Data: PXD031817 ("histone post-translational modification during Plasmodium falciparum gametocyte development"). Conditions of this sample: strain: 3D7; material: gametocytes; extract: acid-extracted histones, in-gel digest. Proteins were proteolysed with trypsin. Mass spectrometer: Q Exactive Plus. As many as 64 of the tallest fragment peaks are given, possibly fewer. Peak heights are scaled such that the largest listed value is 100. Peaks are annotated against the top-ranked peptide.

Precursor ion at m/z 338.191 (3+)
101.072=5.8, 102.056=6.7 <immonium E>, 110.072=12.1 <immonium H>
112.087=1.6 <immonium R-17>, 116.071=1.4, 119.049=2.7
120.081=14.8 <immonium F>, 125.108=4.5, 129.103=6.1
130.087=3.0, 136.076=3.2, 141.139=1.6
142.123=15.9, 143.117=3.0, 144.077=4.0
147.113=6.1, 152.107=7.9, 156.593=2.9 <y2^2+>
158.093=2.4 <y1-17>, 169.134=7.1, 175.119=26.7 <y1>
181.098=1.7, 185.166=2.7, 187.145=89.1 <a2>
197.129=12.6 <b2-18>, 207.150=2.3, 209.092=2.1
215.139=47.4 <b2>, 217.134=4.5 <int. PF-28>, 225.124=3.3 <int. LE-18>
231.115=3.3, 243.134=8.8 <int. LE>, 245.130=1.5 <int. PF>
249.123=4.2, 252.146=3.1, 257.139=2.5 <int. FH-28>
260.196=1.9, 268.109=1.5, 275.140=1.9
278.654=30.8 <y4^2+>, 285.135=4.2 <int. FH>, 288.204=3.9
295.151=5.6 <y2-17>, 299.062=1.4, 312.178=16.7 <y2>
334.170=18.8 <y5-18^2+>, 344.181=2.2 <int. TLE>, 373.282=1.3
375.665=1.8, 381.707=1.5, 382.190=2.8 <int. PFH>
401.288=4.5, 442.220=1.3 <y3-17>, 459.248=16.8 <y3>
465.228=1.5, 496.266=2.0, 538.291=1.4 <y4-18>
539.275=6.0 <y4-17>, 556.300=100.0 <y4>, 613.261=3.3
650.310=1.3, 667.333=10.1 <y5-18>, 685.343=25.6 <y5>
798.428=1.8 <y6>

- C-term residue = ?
  R, arginine.

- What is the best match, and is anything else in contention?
  LTLEPFHR
Assignment confidence: 99%

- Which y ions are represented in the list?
  y1, y2, y3, y4, y5 and y6.

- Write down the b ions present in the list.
  b2.

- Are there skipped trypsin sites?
  Zero.

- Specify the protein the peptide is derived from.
  rRNA 2'-O-methyltransferase fibrillarin (PF3D7_1407100, Q8IM23), residues 301 to 308.